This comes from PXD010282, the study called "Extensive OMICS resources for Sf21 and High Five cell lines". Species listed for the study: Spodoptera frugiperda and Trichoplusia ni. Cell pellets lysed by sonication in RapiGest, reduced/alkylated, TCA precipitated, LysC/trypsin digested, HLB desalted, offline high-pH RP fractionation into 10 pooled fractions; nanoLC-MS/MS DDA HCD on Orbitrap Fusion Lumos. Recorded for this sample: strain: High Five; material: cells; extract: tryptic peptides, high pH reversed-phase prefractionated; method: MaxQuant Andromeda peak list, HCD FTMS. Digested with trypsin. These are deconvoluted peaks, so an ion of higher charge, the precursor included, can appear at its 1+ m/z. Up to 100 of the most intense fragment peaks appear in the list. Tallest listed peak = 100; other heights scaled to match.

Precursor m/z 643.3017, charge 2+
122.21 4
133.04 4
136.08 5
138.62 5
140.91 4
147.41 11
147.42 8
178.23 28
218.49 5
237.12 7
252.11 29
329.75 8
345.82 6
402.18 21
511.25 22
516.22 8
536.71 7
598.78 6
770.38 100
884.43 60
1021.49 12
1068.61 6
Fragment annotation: imm. Y (136.08); a2 (237.12); int. HN (252.11); b3 (402.18); y8^2 (511.25); b4 (516.22); y6 (770.38); y7 (884.43); y8 (1021.49)
Top hit: TYHNPTYFSR (high, 90%)
Modifications: none | Error: +0.1 ppm | Share of listed intensity explained: 72% | Cleavages seen: 3 of 9 | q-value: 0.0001